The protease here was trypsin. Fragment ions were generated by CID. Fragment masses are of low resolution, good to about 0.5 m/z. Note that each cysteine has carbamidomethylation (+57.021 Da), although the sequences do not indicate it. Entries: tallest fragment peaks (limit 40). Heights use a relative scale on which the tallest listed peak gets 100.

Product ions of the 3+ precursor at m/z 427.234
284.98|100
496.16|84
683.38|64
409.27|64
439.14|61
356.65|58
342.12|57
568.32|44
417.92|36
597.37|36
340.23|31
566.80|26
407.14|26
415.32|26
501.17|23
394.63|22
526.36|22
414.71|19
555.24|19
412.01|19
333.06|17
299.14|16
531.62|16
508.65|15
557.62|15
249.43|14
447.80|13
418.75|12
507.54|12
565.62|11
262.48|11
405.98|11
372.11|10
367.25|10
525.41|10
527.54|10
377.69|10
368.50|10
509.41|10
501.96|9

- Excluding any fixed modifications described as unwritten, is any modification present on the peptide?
  Yes, namely a heavy SILAC label on K2 and a heavy SILAC label on K11.

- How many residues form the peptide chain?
  It contains 11 residues.

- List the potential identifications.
  FK[Label:13C(6)15N(2)]EIADEVNAK[Label:13C(6)15N(2)]
ID confidence: near certain
Competing matches: none

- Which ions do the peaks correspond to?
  {"y5++": 284.98, "b5++": 299.14, "y3": 340.23, "y6++": 342.12, "b6++": 356.65, "y7++": 377.69, "b4": 526.36, "b4 M+1": 527.54, "y10++": 566.80, "y5": 568.32, "b5": 597.37, "y6": 683.38}